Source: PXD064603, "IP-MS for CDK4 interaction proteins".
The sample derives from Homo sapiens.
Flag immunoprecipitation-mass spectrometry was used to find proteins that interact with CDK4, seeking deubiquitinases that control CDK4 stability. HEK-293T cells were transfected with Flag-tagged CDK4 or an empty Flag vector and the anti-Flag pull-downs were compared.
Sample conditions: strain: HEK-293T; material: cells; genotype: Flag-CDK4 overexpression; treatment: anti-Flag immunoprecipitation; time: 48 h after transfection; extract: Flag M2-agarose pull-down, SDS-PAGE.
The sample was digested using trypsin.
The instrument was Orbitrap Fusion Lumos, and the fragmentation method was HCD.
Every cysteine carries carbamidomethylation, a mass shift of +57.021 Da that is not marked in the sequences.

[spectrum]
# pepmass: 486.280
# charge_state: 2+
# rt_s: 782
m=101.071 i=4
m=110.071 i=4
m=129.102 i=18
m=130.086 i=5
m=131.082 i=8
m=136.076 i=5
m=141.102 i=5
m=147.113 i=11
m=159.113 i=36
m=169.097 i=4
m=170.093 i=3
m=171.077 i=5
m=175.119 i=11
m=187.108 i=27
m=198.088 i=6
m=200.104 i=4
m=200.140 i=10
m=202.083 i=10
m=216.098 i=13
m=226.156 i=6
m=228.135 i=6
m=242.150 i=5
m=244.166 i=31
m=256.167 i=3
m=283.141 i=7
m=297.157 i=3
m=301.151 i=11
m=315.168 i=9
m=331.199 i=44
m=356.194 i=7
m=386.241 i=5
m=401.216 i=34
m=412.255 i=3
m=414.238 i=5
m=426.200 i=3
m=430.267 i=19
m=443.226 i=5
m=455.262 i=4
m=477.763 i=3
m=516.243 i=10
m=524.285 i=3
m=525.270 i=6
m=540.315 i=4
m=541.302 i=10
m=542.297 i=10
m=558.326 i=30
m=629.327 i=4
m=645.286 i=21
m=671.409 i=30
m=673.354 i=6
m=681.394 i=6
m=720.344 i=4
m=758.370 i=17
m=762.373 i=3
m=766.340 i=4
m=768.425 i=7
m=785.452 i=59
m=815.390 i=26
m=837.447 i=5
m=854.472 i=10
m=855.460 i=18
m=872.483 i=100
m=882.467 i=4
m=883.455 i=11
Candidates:
- VSNLQVSPK, high, 99%
PTMs: none
Chemical formula: C42H74N12O14
Backbone bonds with an ion: 8 of 8
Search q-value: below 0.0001
Protein match: Phosphatidylinositol 4-phosphate 3-kinase C2 domain-containing subunit alpha (PIK3C2A, O00443)
Location: 253-261
Taxon: Homo sapiens
Measured neutral mass: 970.545 Da
Residues whose order the peaks leave open: none
Peak identities: imm Q 101.071, y1-H2O 129.102, y1-NH3 130.086, y1 147.113, a2 159.113, b2-H2O 169.097, b2 187.108, internal NL-CO 200.140, internal SN 202.083, y2-H2O 226.156, internal NL 228.135, internal LQ 242.150, y2 244.166, b3-H2O 283.141, internal SNL-H2O 297.157, b3 301.151, internal SNL 315.168, y3 331.199, internal NLQ 356.194, a4 386.241, y4-H2O 412.255, b4 414.238, y4 430.267, internal SNLQ 443.226, internal NLQV 455.262, parent-NH3++ 477.763, b5-H2O 524.285, b5-NH3 525.270, y5-H2O 540.315, y5-NH3 541.302, b5 542.297, y5 558.326, y6 671.409, y7-NH3 768.425, y7 785.452, y8-H2O 854.472, y8-NH3 855.460, y8 872.483